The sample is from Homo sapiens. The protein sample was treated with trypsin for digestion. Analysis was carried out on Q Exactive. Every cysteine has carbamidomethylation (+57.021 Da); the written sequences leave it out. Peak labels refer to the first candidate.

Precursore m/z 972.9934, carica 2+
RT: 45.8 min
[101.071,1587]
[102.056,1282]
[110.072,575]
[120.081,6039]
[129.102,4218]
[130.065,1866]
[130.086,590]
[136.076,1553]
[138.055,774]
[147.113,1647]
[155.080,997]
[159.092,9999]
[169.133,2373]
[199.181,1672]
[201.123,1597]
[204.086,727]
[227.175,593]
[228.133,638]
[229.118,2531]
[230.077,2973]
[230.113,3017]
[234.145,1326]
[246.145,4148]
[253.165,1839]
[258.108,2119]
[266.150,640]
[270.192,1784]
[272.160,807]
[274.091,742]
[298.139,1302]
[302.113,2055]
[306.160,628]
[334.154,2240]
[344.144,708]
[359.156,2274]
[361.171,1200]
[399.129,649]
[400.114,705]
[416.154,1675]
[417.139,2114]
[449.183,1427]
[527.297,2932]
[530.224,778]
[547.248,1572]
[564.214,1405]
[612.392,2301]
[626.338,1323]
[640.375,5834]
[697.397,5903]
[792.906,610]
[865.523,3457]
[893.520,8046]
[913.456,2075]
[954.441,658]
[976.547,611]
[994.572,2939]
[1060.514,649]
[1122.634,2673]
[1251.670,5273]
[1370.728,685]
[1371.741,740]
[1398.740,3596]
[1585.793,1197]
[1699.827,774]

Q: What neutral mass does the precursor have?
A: Applying (m/z − 1.00728) × 2 yields 1943.972 Da.

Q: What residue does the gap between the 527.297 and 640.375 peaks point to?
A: The gap amounts to 113.078; the matching residue is leucine or isoleucine (L/I) at residue mass 113.084.

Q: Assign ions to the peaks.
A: 101.071 is immonium Q, 102.056 is immonium E, 120.081 is immonium F, 155.080 is internal GP, 159.092 is immonium W, 201.123 is internal VT, 228.133 is y2-H2O, 229.118 is y2-NH3, 230.077 is internal DN, 230.113 is internal TQ, 246.145 is y2, 253.165 is b2-NH3, 258.108 is internal EQ, 270.192 is b2, 302.113 is internal WD, 306.160 is internal FW-CO, 334.154 is internal FW, 344.144 is y3-NH3, 359.156 is internal TQE, 361.171 is y3, 416.154 is internal WDN, 449.183 is internal FWD, 527.297 is b4, 530.224 is y4-NH3, 547.248 is y4, 626.338 is b11 2+, 640.375 is b5, 697.397 is b6, 792.906 is b13 2+, 865.523 is a8, 893.520 is b8, 976.547 is b9-H2O, 994.572 is b9, 1122.634 is b10, 1251.670 is b11, 1398.740 is b12, 1699.827 is b14

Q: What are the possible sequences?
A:
- LREQLGPVTQEFWDNL | 99%

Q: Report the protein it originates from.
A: Apolipoprotein A-I (APOA1, P02647), residues 84 to 99.